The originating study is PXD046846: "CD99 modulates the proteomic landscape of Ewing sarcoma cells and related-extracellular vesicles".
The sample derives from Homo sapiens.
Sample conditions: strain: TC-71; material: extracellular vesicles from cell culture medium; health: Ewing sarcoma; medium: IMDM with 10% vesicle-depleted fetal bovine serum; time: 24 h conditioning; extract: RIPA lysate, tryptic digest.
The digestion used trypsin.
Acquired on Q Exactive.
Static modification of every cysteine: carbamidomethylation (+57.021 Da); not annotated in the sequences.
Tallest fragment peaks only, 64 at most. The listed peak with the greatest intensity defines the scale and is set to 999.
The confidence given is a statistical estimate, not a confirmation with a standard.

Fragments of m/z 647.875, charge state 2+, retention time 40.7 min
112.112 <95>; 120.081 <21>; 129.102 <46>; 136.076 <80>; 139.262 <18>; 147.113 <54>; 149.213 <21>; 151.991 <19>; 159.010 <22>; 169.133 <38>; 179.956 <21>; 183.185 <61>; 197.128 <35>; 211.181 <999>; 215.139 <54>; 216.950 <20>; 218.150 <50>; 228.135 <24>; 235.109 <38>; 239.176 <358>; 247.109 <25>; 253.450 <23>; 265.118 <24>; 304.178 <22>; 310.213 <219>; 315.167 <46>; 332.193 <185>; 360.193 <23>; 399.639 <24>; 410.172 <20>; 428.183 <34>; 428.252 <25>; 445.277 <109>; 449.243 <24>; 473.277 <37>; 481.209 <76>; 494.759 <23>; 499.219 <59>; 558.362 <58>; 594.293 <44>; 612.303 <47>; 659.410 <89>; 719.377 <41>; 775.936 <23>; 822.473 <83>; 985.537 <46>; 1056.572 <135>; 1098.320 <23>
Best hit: [Delta:H(2)C(2)]-LVAYYTLINAK, high
Backbone bonds with an ion: 9 of 10
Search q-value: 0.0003
From protein: Complement C3 (C3, Q2UVX4)
Taxon: Bos taurus
Order not fixed by the main ion series: L1-V2
Interpreted peaks: 112.112 [a1], 129.102 [y1-H2O], 136.076 [immonium Y], 147.113 [y1], 197.128 [internal TL-H2O], 211.181 [a2], 215.139 [internal TL], 218.150 [y2], 228.135 [internal IN], 235.109 [internal AY], 239.176 [b2], 247.109 [internal YT-H2O], 265.118 [internal YT], 310.213 [b3], 315.167 [y3-NH3], 332.193 [y3], 410.172 [internal YYT-H2O], 428.183 [internal YYT], 428.252 [y4-NH3], 445.277 [y4], 473.277 [b4], 499.219 [internal AYYT], 558.362 [y5], 659.410 [y6], 719.377 [b6-H2O], 822.473 [y7], 985.537 [y8], 1056.572 [y9]